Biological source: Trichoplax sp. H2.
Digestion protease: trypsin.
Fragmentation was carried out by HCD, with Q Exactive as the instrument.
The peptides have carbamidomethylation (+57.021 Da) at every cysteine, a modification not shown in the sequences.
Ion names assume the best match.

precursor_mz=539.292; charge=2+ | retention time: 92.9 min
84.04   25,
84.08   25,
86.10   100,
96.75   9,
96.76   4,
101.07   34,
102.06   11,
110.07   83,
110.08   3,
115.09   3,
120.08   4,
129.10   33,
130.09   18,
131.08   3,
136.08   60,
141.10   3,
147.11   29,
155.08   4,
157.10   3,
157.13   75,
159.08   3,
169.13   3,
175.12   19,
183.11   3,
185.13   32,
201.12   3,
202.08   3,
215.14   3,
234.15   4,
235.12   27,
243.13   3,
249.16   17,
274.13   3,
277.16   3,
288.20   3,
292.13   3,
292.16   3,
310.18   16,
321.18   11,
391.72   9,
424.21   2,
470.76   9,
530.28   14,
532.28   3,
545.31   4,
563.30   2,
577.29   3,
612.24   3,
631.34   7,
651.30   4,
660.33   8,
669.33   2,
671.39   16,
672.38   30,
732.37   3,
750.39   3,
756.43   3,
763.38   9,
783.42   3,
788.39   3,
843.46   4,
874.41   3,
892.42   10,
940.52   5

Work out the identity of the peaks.
- 147.11: y1
- 310.18: y2
- 756.43: y6
- 843.46: y7
- 940.52: y8
- 470.76: y8++
- 235.12: b2
- 669.33: b6
- 129.10: y1-H2O
- 130.09: y1-NH3
- 292.16: y2-H2O
- 750.39: b7-H2O
- 530.28: parent-H2O++
- 183.11: int. SL-H2O
- 201.12: int. SL
- 249.16: int. LY-CO
- 277.16: int. LY
- 532.28: int. PSLYA
- 631.34: int. PSLYAV
- 84.08: K-NH3 immonium
- 86.10: L/I immonium
- 110.07: H immonium
- 136.08: Y immonium

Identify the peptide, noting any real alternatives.
HPSLYAVYK (confidence 0.98)

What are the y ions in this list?
y1, y2, y6, y7 and y8.

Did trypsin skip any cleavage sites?
Zero.

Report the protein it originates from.
glutathione transferase (TRIADDRAFT_63816, B3RU75, Trichoplax adhaerens), residues 180 to 188.